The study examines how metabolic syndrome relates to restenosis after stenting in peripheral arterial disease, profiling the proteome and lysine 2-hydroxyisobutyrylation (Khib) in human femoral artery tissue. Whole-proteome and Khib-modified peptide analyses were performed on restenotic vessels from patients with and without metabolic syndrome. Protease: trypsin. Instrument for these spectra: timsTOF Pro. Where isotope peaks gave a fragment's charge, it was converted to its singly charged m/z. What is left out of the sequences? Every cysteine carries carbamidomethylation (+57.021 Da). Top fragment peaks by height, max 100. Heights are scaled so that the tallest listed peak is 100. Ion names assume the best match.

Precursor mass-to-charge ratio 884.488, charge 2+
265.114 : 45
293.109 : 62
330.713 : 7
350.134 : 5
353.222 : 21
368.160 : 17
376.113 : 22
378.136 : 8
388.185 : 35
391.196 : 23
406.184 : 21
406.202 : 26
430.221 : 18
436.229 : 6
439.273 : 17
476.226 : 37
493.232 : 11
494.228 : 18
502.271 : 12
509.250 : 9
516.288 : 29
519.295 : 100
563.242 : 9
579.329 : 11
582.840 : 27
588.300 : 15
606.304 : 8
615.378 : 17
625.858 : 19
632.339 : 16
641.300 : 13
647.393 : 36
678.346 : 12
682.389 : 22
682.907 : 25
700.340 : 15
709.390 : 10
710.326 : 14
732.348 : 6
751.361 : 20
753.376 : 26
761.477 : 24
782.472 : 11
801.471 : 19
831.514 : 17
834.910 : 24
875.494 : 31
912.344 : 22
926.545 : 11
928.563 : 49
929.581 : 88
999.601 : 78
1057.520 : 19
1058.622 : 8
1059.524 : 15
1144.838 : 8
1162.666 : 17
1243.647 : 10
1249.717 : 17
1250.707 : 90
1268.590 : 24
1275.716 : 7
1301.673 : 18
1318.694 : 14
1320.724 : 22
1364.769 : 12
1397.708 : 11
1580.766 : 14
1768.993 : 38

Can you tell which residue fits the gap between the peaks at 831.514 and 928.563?
They sit 97.049 apart, and that matches proline (P) (residue mass 97.053).

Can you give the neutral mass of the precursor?
The neutral mass is 1766.961 Da, from (m/z − 1.00728) × 2.

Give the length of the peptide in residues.
It has 16 residues.

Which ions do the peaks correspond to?
265.114	a2
293.109	b2
353.222	internal APAL
388.185	b3-H2O
406.202	b3
502.271	y5-NH3
519.295	y5
588.300	b5-H2O
606.304	b5
647.393	y6
751.361	b6-H2O
831.514	y8
875.494	p-H2O²⁺
928.563	y9
999.601	y10
1162.666	y11
1249.717	y12

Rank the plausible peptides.
EYILSYAPALKPFGAK
How sure: 99%

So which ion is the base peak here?
Peak at m/z 519.295, assigned y5: the last 5 residues (PFGAK), charge 1+.

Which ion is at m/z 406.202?
The m/z 406.202 peak is b3, meaning the first 3 residues (EYI), charge 1+.

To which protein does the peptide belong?
Fibronectin type III domain-containing protein 1 (FNDC1, Q4ZHG4), residues 394 to 409.

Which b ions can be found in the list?
b2, b3 and b5.